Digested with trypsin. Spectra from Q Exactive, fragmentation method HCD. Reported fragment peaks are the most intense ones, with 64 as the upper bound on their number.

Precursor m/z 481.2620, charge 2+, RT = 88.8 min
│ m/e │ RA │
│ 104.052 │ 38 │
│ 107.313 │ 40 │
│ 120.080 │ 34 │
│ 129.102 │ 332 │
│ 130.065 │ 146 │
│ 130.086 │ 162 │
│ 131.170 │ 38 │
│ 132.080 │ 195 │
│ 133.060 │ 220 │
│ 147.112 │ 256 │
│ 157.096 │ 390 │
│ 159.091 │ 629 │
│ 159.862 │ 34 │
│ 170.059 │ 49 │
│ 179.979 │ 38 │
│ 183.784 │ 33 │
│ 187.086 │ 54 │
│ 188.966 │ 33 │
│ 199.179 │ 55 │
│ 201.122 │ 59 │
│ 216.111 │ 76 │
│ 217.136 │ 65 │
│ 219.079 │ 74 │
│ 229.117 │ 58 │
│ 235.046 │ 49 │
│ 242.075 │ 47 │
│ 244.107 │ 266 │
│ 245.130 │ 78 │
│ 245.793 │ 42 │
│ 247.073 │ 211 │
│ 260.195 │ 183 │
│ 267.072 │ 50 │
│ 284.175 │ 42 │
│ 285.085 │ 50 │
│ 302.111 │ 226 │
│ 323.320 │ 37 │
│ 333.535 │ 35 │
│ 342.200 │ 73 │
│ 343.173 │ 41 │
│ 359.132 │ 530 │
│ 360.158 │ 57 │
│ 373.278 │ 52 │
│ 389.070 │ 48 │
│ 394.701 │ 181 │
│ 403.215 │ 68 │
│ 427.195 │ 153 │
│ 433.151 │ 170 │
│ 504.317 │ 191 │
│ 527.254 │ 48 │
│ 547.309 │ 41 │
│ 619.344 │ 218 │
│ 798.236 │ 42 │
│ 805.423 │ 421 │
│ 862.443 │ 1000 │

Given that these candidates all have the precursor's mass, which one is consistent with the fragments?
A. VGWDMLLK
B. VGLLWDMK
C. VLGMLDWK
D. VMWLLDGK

A - VGWDMLLK. The b and y ion matches total 10 for A, 5 for B, 2 for C and 2 for D.

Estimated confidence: firm
Fragment annotation: {"862.44": "y7", "159.09": "W immonium", "359.13": "int(GWD)", "805.42": "y6", "157.10": "b2", "129.10": "a2", "244.11": "int(GW)", "147.11": "y1", "302.11": "int(WD)", "619.34": "y5", "247.07": "int(DM)", "504.32": "y4", "260.20": "y2", "394.70": "y6-17(2+)", "433.15": "int(WDM)", "130.09": "y1-17", "245.13": "int(ML)", "216.11": "int(GW-28)", "219.08": "int(DM-28)", "403.22": "y6(2+)", "217.14": "int(ML-28)", "360.16": "int(DML)", "373.28": "y3", "343.17": "b3", "104.05": "M immonium"}